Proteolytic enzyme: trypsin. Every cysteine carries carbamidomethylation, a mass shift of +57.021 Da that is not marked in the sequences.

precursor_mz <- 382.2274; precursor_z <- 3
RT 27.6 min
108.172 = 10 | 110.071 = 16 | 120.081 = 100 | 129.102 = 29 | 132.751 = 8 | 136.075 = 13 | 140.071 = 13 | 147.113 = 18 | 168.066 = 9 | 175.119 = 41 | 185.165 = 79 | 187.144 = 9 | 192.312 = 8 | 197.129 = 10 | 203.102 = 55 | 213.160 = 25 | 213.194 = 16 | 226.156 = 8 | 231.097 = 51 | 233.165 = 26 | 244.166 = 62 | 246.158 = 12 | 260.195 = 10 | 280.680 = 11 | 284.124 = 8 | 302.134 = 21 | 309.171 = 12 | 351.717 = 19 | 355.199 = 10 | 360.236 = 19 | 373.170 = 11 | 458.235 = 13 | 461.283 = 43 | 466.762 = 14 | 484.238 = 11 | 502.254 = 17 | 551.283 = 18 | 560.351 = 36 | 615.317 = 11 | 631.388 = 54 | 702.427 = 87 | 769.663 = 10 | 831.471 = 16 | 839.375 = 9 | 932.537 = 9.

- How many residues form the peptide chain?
  11 residues long.

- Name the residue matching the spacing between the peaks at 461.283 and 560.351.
  The gap comes to 99.068. The residue that fits is valine (V), residue mass 99.068.

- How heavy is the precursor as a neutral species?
  Taking the proton mass 1.00728 off the m/z and then multiplying by 3 gives 1143.660 Da.

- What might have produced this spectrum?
  VLTEAAVTGKR [99%]

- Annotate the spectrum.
  702.43  y7
185.17  a2
203.10  internal-TE-CO
631.39  y6
231.10  internal-TE
461.28  y4
175.12  y1
560.35  y5
213.16  b2
302.13  internal-TEA
351.72  y7^2
360.24  y3
831.47  y8
466.76  y9^2
373.17  internal-TEAA
280.68  y5^2
284.12  internal-TEA-H2O

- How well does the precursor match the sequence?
  The error is -0.7 ppm relative to the theoretical m/z of 382.2277.

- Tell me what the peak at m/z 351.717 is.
  That peak, m/z 351.717, is y7^2: the last 7 residues (AAVTGKR), charge 2+.

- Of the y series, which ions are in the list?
  y1, y3, y4, y5, y6, y7, y8 and y9.

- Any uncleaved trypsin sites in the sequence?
  1 altogether: after K10.